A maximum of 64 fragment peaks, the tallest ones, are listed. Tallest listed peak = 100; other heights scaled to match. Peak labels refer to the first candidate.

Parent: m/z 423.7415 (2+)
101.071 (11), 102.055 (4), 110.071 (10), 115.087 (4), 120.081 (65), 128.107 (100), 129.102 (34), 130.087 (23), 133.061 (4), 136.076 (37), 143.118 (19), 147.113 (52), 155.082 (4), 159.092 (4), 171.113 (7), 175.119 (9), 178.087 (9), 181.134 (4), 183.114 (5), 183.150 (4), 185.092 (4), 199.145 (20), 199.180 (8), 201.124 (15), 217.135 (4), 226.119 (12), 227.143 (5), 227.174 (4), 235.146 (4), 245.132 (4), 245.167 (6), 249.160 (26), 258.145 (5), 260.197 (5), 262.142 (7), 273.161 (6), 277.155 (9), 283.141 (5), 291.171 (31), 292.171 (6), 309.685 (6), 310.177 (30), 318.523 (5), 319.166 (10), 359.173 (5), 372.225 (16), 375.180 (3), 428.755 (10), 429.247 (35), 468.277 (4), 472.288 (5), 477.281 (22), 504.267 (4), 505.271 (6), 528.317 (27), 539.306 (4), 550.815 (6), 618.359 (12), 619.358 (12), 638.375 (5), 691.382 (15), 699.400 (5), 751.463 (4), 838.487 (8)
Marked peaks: 101.07 is Imm-Q; 128.11 is a1+; 129.10 is y1-H2O+; 130.09 is y1-NH3+; 136.08 is Imm-Y; 147.11 is y1+; 155.08 is internal-GP; 226.12 is internal-PQ; 258.15 is y2-NH3+; 283.14 is internal-GPQ; 291.17 is a2+; 319.17 is b2+; 372.23 is y3+; 429.25 is y4+; 528.32 is y5+; 691.38 is y6+
Peptide candidates:
1. [Acetyl]-LYVGPQK	fairly high, 85%
Chemical formula: C40H63N9O11; Monoisotopic mass: 845.4647 Da; Precursor error: +4.4 ppm; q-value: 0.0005; Observed mass: 845.468 Da; Order taken from the database: P5-Q6

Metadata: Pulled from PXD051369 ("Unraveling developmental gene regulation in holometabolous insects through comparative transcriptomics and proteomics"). The sample was sourced from Bombyx mori. Protein cleavage by trypsin. Acquisition: HCD on Orbitrap Exploris 480.